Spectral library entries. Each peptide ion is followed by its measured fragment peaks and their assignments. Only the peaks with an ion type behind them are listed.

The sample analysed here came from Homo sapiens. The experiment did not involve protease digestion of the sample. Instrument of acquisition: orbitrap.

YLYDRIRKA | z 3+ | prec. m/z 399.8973
84.0819 70 immonium K-NH3
86.0975 90 immonium L/I
136.0759 625 immonium Y
249.1606 172 a_2
277.1550 16 b_2
379.7363 26 y_6(2+)
452.2626 25 y_7-H2O(2+)
487.3397 17 y_4
508.8072 22 y_8-H2O(2+)
643.4387 127 y_5
741.4412 31 y_6-NH3
904.5001 108 y_7-NH3
921.5283 958 y_7
1017.5818 99 y_8-NH3
1034.6122 999 y_8
Probability correct: 0.99

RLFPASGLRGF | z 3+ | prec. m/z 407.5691
86.0945 204 immonium L/I
120.0813 134 immonium F
242.1974 22 a_2
253.1661 25 b_2-NH3
257.6603 35 b_4(2+)
270.1930 130 b_2
362.1835 38 y_3-NH3
379.2108 44 y_3
389.2673 149 a_3
393.7169 45 y_8-H2O(2+)
414.2458 22 internal SGLR
417.2610 999 b_3
492.2954 86 y_4
549.3146 234 y_5
557.3570 104 a_5
585.3518 151 b_5
618.3382 30 y_6-H2O
636.3477 564 y_6
689.3726 110 y_7-H2O
707.3861 103 y_7
786.4259 34 y_8-H2O
Probability correct: 0.99

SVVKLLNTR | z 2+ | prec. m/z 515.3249
72.0798 186 immonium V
84.0814 79 immonium K-NH3
86.0972 122 immonium L/I
159.1129 355 a_2
175.1196 67 y_1
187.1081 405 b_2
228.1711 127 internal VK
286.1766 46 b_3
390.2103 69 y_3
503.2944 287 y_4
527.3604 41 b_5
616.3783 684 y_5
727.4481 81 y_6-NH3
744.4738 821 y_6
826.5197 24 y_7-NH3
843.5417 657 y_7
942.6123 26 y_8
1029.6445 999 p
Probability correct: 0.99

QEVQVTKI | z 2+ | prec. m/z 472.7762
72.0815 999 immonium V
74.0610 106 immonium T
84.0454 197 immonium E-H2O
84.0818 372 immonium K-NH3
86.0971 650 immonium L/I
101.0716 263 a_1
132.1023 171 y_1
228.1349 290 internal VQ
230.1146 151 a_2
230.1508 430 internal TK
240.0987 148 b_2-H2O
241.0817 139 b_2-NH3
258.1090 140 b_2
260.1971 444 y_2
339.1669 113 b_3-H2O
340.1503 200 b_3-NH3
357.1780 161 b_3
361.2455 358 y_3
460.3142 283 y_4
467.2257 266 b_4-H2O
468.2116 170 b_4-NH3
566.2948 231 b_5-H2O
571.3481 292 y_5-NH3
588.3738 191 y_5
667.3445 143 b_6-H2O
687.4440 224 y_6
813.4529 347 b_7
Probability correct: 0.99

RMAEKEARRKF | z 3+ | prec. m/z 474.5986
488.2299 23 b_4
512.3427 19 internal ARRK
616.3245 11 b_5
660.3956 16 y_5-NH3
677.4216 96 y_5
717.3732 11 a_6
745.3668 35 b_6
934.5603 38 y_7
1134.6367 11 y_9
1239.6760 53 b_10-NH3
1256.7024 184 b_10
1265.6799 26 y_10
1421.7805 999 p
Probability correct: 0.99